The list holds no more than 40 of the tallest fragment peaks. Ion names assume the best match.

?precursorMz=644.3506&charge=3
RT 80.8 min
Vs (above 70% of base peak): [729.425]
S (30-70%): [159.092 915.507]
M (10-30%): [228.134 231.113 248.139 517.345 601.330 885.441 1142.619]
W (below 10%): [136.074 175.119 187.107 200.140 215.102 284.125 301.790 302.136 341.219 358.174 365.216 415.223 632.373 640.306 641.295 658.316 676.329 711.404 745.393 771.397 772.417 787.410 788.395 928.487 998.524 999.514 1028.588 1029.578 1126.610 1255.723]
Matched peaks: 517.345 [y4], 632.373 [y5], 729.425 [y6], 365.216 [y6^2], 915.507 [y7], 1028.588 [y8], 1255.723 [y10], 676.329 [b6], 358.174 [b3-NH3], 658.316 [b6-H2O], 771.397 [b7-H2O], 885.441 [b8-H2O], 998.524 [b9-H2O], 999.514 [b9-NH3], 248.139 [a2], 187.107 [int SV], 200.140 [int IN-CO], 215.102 [int VD], 228.134 [int IN], 284.125 [int VDS-H2O], 302.136 [int VDS], 341.219 [int INI], 159.092 [Imm-W]
Rank 1: QFVDSVINIWPDLTRK [0.90]
Mods: none
Formula: C89H139N23O25
Calculated monoisotopic mass: 1930.0312 Da
Precursor mass error: -0.7 ppm
Protein: Trehalase (SMACR_00220, A0A8S9A3Y8)
Taxon: Sordaria macrospora
Order taken from the database: Q1-V6, I7-N8, L13-K16

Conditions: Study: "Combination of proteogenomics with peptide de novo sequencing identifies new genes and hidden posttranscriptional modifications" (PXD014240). The sample under study is from Sordaria macrospora. Recorded for this sample: strain: R19027 (wild type); genotype: wild type; genome: PRJNA391581; material: mycelium; time: 7 days; medium: BMM liquid medium; method: trypsin digestion, pH 8. Proteins were digested with trypsin.